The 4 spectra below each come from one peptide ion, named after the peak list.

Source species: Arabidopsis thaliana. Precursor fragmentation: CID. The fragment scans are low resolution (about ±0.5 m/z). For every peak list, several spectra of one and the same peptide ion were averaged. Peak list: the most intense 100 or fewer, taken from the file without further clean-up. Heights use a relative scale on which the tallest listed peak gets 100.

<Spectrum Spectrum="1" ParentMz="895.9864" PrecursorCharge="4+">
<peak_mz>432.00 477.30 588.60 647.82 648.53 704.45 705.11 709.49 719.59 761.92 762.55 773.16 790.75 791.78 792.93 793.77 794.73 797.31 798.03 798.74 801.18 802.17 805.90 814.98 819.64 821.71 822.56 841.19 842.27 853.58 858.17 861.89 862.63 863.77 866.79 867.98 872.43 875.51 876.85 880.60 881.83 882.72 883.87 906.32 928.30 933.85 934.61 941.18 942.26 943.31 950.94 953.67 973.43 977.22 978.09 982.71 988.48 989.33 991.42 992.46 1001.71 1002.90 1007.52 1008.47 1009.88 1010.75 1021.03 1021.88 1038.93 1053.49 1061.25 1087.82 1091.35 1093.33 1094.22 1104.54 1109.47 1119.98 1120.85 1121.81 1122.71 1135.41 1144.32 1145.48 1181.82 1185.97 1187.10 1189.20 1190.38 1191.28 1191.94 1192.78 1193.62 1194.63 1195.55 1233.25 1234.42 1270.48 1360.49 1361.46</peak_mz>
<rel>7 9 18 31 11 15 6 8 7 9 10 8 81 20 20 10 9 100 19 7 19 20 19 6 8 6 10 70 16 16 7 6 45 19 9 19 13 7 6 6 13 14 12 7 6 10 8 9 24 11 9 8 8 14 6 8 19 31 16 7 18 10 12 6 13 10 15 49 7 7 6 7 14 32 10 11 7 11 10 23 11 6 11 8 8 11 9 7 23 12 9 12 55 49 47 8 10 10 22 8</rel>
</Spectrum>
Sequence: (+304.21)-VQNMETWPFYNSVTGDIK(+304.21)PLNSK(+304.21)
How sure: 99%
Peak labels: 862.63 = y5 | 432.00 = y5^2+ | 647.82 = y6^2+ | 790.75 = y9^2+ | 841.19 = y10^2+ | 991.42 = y13^2+ | 906.32 = b5 | 1007.52 = b6 | 1193.62 = b7 | 858.17 = b11^2+ | 950.94 = b13^2+ | 1001.71 = b14^2+ | 1144.32 = b17^2+ | 1360.49 = b18^2+ | 863.77 = y5 isotope | 1008.47 = b6 isotope

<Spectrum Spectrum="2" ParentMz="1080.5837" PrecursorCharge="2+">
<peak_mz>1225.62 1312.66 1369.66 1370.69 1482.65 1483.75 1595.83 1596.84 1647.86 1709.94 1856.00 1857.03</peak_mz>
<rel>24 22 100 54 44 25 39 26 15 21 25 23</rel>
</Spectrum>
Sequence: (+304.21)-FILIGSGNPEEGELRPQ
How sure: 90%
Peak labels: 1225.62 = y11 | 1312.66 = y12 | 1369.66 = y13 | 1482.65 = y14 | 1595.83 = y15 | 1647.86 = b13 | 1370.69 = y13 isotope | 1483.75 = y14 isotope | 1596.84 = y15 isotope

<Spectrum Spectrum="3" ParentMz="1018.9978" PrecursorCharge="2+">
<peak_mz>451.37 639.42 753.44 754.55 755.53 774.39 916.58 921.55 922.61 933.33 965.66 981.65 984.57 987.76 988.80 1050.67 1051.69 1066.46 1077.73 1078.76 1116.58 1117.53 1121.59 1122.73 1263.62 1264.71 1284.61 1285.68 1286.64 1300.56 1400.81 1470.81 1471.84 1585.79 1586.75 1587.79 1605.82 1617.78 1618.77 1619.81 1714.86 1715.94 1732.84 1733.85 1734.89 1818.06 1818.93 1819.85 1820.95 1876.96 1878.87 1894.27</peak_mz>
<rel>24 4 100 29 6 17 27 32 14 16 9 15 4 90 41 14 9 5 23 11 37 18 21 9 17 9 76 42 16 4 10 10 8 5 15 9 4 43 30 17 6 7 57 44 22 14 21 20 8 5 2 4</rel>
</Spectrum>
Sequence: (+304.21)-DFADYAEFC(+57.02)YK(+304.21)
How sure: 99%
Peak labels: 451.37 = y1 | 774.39 = y3 | 921.55 = y4 | 1050.67 = y5 | 1121.59 = y6 | 1284.61 = y7 | 1470.81 = y9 | 1617.78 = y10 | 753.44 = b4 | 916.58 = b5 | 1116.58 = b7 | 1263.62 = b8 | 1586.75 = b10 | 754.55 = b4 isotope | 922.61 = y4 isotope | 1051.69 = y5 isotope | 1117.53 = b7 isotope | 1122.73 = y6 isotope | 1264.71 = b8 isotope | 1285.68 = y7 isotope | 1471.84 = y9 isotope | 1587.79 = b10 isotope | 1618.77 = y10 isotope

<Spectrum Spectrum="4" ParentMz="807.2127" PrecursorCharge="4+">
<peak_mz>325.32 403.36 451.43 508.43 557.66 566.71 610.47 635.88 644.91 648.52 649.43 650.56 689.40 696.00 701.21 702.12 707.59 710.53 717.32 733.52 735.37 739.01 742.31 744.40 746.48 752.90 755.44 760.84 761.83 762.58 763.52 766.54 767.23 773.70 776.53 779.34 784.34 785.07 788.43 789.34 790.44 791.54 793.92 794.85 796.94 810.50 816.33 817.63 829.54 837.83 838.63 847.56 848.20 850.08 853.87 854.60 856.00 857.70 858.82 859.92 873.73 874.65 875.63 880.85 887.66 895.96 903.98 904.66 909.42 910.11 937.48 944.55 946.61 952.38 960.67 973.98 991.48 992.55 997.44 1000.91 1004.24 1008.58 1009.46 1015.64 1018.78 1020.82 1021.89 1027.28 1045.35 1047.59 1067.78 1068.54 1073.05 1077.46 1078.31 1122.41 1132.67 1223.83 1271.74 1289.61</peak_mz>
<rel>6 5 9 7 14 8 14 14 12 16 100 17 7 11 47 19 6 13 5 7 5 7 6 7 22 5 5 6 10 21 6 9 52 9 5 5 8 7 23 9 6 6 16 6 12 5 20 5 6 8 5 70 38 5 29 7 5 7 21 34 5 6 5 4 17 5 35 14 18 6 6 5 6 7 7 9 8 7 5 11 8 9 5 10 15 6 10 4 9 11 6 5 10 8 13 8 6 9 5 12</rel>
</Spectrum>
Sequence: (+304.21)-TALVDAASVSSLLTTTEAVVTEIPTK(+304.21)
How sure: 99%
Peak labels: 451.43 = y1 | 649.43 = y3 | 762.58 = y4 | 696.00 = y10^2+ | 746.48 = y11^2+ | 796.94 = y12^2+ | 847.56 = y13^2+ | 903.98 = y14^2+ | 960.67 = y15^2+ | 1004.24 = y16^2+ | 1047.59 = y17^2+ | 689.40 = b4 | 946.61 = b7 | 1132.67 = b9 | 767.23 = b13^2+ | 1018.78 = b18^2+ | 1015.64 = b8-H2O | 1223.83 = b22-H2O^2+ | 650.56 = y3 isotope | 763.52 = y4 isotope